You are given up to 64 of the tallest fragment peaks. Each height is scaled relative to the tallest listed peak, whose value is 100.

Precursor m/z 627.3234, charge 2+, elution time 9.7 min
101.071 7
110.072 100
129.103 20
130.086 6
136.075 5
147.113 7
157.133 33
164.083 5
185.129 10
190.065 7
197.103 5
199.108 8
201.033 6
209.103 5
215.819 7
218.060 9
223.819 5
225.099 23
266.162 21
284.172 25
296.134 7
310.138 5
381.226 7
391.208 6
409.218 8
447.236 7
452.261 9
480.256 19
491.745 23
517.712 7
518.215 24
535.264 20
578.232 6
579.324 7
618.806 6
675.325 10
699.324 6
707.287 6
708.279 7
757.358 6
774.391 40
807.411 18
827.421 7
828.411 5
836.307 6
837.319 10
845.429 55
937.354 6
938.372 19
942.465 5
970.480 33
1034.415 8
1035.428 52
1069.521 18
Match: ALSHAVNNYHK
Posterior probability: 99%
Lower-ranked matches: none
Chemical formula: C55H84N18O16
Calculated mass: 1252.6313 Da
Precursor error: +0.8 ppm
Intensity explained: 71%
Backbone bonds with an ion: 8 of 10
Precursor neutral mass: 1252.632 Da
Specificity: one end was not made by the enzyme
Explained peaks:
101.071 7 ?
110.072 100 Imm-H
129.103 20 y1-H2O
130.086 6 y1-NH3
136.075 5 Imm-Y
147.113 7 y1
157.133 33 a2
164.083 5 ?
185.129 10 b2
190.065 7 ?
197.103 5 int. SH-CO
199.108 8 ?
201.033 6 ?
209.103 5 int. HA
215.819 7 ?
218.060 9 ?
223.819 5 ?
225.099 23 int. SH
266.162 21 y2-H2O
284.172 25 y2
296.134 7 int. SHA
310.138 5 ?
381.226 7 a4
391.208 6 b4-H2O
409.218 8 b4
447.236 7 y3
452.261 9 a5
480.256 19 b5
491.745 23 y8^2+
517.712 7 ?
518.215 24 ?
535.264 20 y9^2+
578.232 6 ?
579.324 7 b6
618.806 6 p-NH3^2+
675.325 10 y5
699.324 6 ?
707.287 6 ?
708.279 7 ?
757.358 6 y6-NH3
774.391 40 y6
807.411 18 b8
827.421 7 ?
828.411 5 y7-NH3
836.307 6 ?
837.319 10 ?
845.429 55 y7
937.354 6 ?
938.372 19 ?
942.465 5 ?
970.480 33 b9
1034.415 8 ?
1035.428 52 ?
1069.521 18 y9

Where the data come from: The biological material was derived from Homo sapiens. Experimental condition: material: depleted plasma; treatment: adalimumab; clinical group: axial spondyloarthritis, non-responder. Proteins were cut into peptides with trypsin. Source instrument: Q Exactive HF.